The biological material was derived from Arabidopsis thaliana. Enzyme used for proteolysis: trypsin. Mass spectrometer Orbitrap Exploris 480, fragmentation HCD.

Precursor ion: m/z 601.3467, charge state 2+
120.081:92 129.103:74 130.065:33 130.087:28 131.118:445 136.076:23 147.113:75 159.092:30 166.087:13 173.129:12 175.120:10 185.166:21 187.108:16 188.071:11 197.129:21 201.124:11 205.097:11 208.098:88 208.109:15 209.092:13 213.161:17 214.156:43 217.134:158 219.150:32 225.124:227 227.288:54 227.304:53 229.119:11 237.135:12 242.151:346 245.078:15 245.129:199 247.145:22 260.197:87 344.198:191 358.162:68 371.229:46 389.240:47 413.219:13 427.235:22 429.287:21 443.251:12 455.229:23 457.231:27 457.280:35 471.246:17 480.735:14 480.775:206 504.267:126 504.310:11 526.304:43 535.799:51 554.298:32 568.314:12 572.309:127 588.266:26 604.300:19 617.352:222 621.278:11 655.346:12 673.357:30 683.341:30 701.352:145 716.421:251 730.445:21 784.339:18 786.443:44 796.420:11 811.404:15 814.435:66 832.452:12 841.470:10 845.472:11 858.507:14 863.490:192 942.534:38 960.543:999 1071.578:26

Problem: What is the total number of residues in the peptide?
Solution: 10 residues long.

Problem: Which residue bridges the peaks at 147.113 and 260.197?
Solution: Observed 113.084, residue mass 113.084, matched to leucine or isoleucine (L/I).

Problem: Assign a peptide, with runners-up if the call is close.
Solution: IQPFVLDELK, 99%

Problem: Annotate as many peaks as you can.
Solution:
120.08: F immonium
129.10: y(1)-H2O
130.09: y(1)-NH3
147.11: y(1)
185.17: internal-VL-CO
201.12: internal-LD-CO
213.16: internal-VL
214.16: a(2)
217.13: internal-PF-CO
219.15: internal-FV-CO
225.12: b(2)-NH3
229.12: internal-LD
242.15: b(2)
245.08: internal-DE
245.13: internal-PF
247.15: internal-FV
260.20: y(2)
344.20: internal-PFV
358.16: internal-LDE
371.23: y(3)-H2O
389.24: y(3)
457.23: internal-VLDE
457.28: internal-PFVL
471.25: internal-LDEL
480.78: y(8)++
504.27: y(4)
535.80: y(9)-H2O++
568.31: b(5)-NH3
572.31: internal-PFVLD
617.35: y(5)
701.35: internal-PFVLDE
716.42: y(6)
796.42: b(7)-NH3
845.47: y(7)-H2O
863.49: y(7)
942.53: y(8)-H2O
960.54: y(8)
1071.58: y(9)-NH3

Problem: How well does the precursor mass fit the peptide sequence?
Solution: Expected m/z 601.3450; deviation +2.8 ppm.

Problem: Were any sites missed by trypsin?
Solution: No.

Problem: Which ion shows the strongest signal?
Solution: The peak at m/z 960.543 is assigned to y(8), which represents the last 8 residues (PFVLDELK), charge 1+.